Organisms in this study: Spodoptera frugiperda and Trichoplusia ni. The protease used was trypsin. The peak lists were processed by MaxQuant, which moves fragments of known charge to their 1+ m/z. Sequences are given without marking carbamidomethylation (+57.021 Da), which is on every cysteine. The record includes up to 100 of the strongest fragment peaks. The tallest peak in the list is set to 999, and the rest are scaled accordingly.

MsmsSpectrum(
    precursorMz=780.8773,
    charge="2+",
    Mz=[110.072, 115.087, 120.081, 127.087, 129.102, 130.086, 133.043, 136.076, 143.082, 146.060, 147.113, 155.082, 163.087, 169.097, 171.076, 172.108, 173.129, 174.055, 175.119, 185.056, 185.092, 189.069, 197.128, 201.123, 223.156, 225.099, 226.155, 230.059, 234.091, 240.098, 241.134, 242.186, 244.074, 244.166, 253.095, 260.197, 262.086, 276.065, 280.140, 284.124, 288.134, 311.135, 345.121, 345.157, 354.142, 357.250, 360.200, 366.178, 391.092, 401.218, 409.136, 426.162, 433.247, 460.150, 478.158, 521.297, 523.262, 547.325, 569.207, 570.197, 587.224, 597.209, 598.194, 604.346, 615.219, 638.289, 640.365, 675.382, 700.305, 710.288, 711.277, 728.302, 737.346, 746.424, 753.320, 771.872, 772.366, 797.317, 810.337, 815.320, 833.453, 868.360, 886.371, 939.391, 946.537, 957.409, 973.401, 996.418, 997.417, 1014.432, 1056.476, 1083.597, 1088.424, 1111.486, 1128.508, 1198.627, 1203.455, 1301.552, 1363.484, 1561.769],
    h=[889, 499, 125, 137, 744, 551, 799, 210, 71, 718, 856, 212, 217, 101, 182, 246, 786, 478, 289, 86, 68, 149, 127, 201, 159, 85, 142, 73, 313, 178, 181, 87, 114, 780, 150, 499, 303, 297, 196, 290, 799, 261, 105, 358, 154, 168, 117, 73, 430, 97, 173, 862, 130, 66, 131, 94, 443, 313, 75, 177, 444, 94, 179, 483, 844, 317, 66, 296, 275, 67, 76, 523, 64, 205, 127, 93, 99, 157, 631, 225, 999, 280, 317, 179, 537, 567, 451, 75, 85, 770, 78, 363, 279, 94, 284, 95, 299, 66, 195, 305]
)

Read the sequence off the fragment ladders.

With m/z 780.8773 and charge 2+, the precursor has a neutral mass of 1559.740 Da.

The y ladder begins at 19.018 (water plus a proton) and is read from the C-terminus:
y1 147.113: +128.095 = K
y2 260.197: +113.084 = L/I
y4 547.325: +287.128 = a gap consistent with M + R, or T + W
y5 604.346: +57.021 = G
y6 675.382: +71.036 = A
y7 746.424: +71.042 = A
y8 833.453: +87.029 = S
y9 946.537: +113.084 = L/I
y10 1083.597: +137.060 = H
y11 1198.627: +115.030 = D
Going from the last y ion to the whole peptide (MH+): 362.12 = an unresolved gap

Stepping through the b ions from the N-terminus, beginning from a proton (1.007):
b2 262.086: +261.079 = a gap consistent with C(+57.02) + T, or M(+15.99) + N
b4 478.158: +216.072 = a gap consistent with D + T, or E + S
b5 615.219: +137.061 = H
b6 728.302: +113.083 = L/I
b8 886.371: +158.069 = a gap consistent with A + S, or G + T
b9 957.409: +71.038 = A
b10 1014.432: +57.023 = G
b11 1111.486: +97.054 = P
b12 1301.552: +190.066 = W(+3.99)
Difference between MH+ less water and the last b ion: 241.18 = a gap consistent with K + L/I

Across the two ladders, b 262.086 to the complement of y 1198.627: 101.04 = T

Sequence with mass gaps: [261.079]TDHLSAAGPW[Trp->Kynurenin]LK. I and L are not distinguished.

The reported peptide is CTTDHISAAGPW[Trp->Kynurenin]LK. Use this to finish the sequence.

261.079 Da is C[Carbamidomethyl]T, whose residues add up to 261.078.
Its calculated mass is 1559.740 Da, and the precursor gives 1559.740.

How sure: strong
What each peak is: 110.072 Imm-H; 115.087 internal-AA-CO; 127.087 internal-GP-CO; 129.102 y1-H2O; 130.086 y1-NH3; 133.043 a1; 143.082 internal-AA; 147.113 y1; 155.082 internal-GP; 173.129 internal-IS-CO; 201.123 internal-IS; 225.099 internal-DH-CO; 234.091 a2; 242.186 y2-H2O; 244.074 b2-H2O; 253.095 internal-DH; 260.197 y2; 262.086 b2; 288.134 internal-PW[Trp->Kynurenin]; 345.121 b3-H2O; 345.157 internal-GPW[Trp->Kynurenin]; 354.142 internal-TDH; 366.178 internal-DHI; 401.218 internal-PW[Trp->Kynurenin]L; 433.247 y3-NH3; 460.150 b4-H2O; 478.158 b4; 547.325 y4; 587.224 a5; 597.209 b5-H2O; 604.346 y5; 615.219 b5; 675.382 y6; 700.305 a6; 710.288 b6-H2O; 728.302 b6; 746.424 y7; 771.872 p-H2O 2+; 772.366 p-NH3 2+; 797.317 b7-H2O; 833.453 y8; 868.360 b8-H2O; 886.371 b8; 939.391 b9-H2O; 946.537 y9; 957.409 b9; 996.418 b10-H2O; 997.417 b10-H2O isotope; 1014.432 b10; 1083.597 y10; 1111.486 b11; 1198.627 y11; 1301.552 b12